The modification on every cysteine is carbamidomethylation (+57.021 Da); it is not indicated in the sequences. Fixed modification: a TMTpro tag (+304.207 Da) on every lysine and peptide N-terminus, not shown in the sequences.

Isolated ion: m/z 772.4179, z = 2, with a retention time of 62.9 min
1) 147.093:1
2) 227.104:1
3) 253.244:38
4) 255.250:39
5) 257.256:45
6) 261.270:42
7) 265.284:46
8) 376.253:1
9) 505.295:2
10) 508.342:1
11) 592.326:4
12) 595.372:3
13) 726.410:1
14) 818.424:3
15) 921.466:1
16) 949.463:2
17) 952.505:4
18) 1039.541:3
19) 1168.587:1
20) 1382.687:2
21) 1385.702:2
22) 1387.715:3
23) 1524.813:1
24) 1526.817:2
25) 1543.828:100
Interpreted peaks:
508.34: y2
595.37: y3
726.41: y4
952.51: y6
1039.54: y7
1168.59: y8
376.25: b1
505.30: b2
592.33: b3
818.42: b5
949.46: b6
921.47: a6
1543.83: precursor
Sequences that fit:
- AESPEMSGK, highly likely
Modified residues: only the fixed ones
Chemical formula: C53[13C]14H112N12[15N]4O22S
Calculated mass: 1542.8209 Da
Explained intensity: 36%
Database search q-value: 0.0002
Source protein: Dehydrogenase/reductase 1 (Dhrs1, G3HDD0)

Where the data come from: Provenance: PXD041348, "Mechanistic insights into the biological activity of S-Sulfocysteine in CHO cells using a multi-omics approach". The sample derives from Cricetulus griseus. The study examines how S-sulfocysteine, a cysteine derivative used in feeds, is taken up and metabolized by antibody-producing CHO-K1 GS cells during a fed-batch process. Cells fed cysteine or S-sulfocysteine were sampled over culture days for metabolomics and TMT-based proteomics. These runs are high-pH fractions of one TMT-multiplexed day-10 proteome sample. The sample: run type: fraction series; strain: CHO-K1 GS; material: cells; extract: tryptic peptides, high pH reversed-phase fraction; fraction: fraction 2. The protease here was trypsin. What were the spectra measured on? timsTOF Pro.